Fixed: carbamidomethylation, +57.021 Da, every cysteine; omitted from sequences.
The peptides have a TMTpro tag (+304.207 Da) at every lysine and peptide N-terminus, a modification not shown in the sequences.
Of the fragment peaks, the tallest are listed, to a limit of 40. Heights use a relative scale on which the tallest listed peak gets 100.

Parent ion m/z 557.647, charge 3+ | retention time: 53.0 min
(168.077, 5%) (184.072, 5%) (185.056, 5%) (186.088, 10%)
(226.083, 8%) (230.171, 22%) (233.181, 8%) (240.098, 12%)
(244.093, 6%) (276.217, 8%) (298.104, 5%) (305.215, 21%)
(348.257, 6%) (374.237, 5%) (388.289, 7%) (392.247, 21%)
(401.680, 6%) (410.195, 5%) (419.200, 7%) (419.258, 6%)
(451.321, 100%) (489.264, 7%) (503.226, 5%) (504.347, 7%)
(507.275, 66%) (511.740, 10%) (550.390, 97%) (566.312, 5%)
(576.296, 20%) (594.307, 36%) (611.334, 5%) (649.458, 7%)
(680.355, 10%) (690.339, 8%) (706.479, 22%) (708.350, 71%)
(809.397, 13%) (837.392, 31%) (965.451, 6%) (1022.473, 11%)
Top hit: SDSNEQGVVK, 99%
PTMs: only the fixed ones
Formula: C58[13C]14H121N15[15N]4O25
Calculated mass: 1669.9132 Da
Intensity explained: 81%
Cleavages seen: 9 of 9
Residues whose order the peaks leave open: none
Assigned peaks: QG internal 186.088, NE-H2O internal 226.083, NE internal 244.093, cleaved tag 305.215, b(1) 392.247, y(1) 451.321, b(2)-H2O 489.264, b(2) 507.275, y(2) 550.390, a(3) 566.312, b(3)-H2O 576.296, b(3) 594.307, y(3) 649.458, a(4) 680.355, b(4)-H2O 690.339, y(4) 706.479, b(4) 708.350, a(5) 809.397, b(5) 837.392, b(6) 965.451, b(7) 1022.473

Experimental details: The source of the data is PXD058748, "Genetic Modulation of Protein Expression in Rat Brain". Species: Rattus norvegicus. Experimental condition: material: whole brain. The digesting enzyme was trypsin. Peptides were fragmented with HCD and the spectra were recorded on Orbitrap Fusion.